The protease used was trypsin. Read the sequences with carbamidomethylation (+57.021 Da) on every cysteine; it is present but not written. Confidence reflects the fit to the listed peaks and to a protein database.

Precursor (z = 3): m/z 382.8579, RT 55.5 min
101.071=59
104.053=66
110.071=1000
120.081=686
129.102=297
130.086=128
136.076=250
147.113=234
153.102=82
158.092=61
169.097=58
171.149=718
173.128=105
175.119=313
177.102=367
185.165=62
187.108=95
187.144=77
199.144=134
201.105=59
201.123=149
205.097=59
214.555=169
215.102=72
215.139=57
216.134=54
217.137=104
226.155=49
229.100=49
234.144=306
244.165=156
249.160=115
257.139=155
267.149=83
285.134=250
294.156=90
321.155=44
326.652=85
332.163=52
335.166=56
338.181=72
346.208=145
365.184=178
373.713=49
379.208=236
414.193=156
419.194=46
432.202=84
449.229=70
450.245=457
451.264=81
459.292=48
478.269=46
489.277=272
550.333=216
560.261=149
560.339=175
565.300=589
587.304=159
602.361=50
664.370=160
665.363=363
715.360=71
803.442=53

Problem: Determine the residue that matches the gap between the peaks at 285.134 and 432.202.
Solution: The two peaks differ by 147.068; this matches phenylalanine (F), residue mass 147.068.

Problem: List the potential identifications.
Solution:
#1 HFFQHAGFR: very high, 99%

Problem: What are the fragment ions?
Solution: y_1+ (175.119) | y_3+ (379.208) | y_4+ (450.245) | y_5+ (587.304) | y_5++ (294.156) | y_6+ (715.360) | b_2+ (285.134) | b_3+ (432.202) | b_4+ (560.261) | y_1-NH3+ (158.092) | b_3-H2O+ (414.193) | a_2+ (257.139) | imm. Q (101.071) | imm. H (110.071) | imm. F (120.081)